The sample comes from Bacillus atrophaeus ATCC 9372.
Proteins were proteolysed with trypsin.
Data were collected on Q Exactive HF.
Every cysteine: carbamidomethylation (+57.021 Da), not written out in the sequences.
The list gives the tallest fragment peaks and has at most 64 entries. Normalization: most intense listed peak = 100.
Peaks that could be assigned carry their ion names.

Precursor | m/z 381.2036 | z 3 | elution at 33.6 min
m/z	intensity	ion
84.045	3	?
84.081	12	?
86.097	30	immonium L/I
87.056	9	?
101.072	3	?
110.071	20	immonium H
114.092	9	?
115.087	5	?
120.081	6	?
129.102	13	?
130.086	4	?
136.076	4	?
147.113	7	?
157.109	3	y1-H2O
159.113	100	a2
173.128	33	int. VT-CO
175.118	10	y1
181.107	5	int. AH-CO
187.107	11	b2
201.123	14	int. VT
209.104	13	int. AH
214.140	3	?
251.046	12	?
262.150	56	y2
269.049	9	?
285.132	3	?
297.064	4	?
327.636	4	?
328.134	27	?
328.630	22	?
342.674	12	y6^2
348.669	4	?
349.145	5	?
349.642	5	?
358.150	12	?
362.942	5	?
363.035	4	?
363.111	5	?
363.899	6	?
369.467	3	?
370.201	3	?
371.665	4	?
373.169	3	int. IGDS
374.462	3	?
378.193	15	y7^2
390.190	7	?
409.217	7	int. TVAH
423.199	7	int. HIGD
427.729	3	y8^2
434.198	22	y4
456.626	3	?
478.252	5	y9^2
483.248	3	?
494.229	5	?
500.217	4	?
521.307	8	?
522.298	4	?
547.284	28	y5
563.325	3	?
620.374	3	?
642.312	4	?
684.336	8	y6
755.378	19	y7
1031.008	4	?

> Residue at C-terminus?
Arginine, i.e. R.

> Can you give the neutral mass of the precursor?
Subtract 1.00728 from the m/z and multiply the result by 3: 1140.589 Da.

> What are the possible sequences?
SVTVAHIGDSR
Reliability: secure, 99%
Alternatives: none close

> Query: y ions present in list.
y1, y2, y4, y5, y6, y7, y8 and y9.

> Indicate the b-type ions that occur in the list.
b2.

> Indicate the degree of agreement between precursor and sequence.
The calculated m/z equals 381.2035; accordingly, the error equals +0.2 ppm.

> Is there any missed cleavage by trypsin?
Count: 0.